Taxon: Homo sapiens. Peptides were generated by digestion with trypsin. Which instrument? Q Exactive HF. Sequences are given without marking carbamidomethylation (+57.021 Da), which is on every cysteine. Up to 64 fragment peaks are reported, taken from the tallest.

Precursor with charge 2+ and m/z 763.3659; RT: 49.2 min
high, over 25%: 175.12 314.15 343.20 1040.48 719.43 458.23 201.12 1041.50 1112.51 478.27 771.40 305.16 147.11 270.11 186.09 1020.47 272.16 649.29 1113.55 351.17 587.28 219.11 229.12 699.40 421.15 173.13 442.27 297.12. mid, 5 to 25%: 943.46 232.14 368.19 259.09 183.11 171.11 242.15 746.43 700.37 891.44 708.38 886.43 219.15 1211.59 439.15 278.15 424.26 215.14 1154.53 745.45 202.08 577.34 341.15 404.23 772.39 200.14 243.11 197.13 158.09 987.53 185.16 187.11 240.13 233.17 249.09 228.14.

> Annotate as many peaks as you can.
y1-NH3 (158.09); y1 (175.12); y2 (232.14); b2 (259.09); int PGDA (341.15); y4 (458.23); y5 (587.28); y6 (700.37); y7 (771.40); y8 (886.43); y9 (943.46); y10 (1040.48); y11 (1154.53)

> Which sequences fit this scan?
EELNPGDALEPEGR (99%)

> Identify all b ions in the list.
b2.